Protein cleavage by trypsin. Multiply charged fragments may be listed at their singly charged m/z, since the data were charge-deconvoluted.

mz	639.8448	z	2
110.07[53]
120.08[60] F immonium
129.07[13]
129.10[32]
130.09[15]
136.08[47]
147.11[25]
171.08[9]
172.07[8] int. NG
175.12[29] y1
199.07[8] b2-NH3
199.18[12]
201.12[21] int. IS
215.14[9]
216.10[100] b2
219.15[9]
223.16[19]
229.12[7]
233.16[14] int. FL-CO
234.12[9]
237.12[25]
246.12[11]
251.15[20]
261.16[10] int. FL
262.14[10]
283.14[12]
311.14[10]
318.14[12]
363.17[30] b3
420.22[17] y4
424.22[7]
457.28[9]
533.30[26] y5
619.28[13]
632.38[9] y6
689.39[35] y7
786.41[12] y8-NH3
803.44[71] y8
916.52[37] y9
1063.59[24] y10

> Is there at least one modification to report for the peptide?
No, there is none to report.

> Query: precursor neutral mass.
1277.675 Da. Working: subtract the proton mass 1.00728 from the m/z, then multiply by 2.

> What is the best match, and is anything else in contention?
1. TNFLNGVISASR (0.99)

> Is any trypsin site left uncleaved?
Missed cleavages: none.

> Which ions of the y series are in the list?
y1, y4, y5, y6, y7, y8, y9 and y10.

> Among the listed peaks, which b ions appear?
b2 and b3.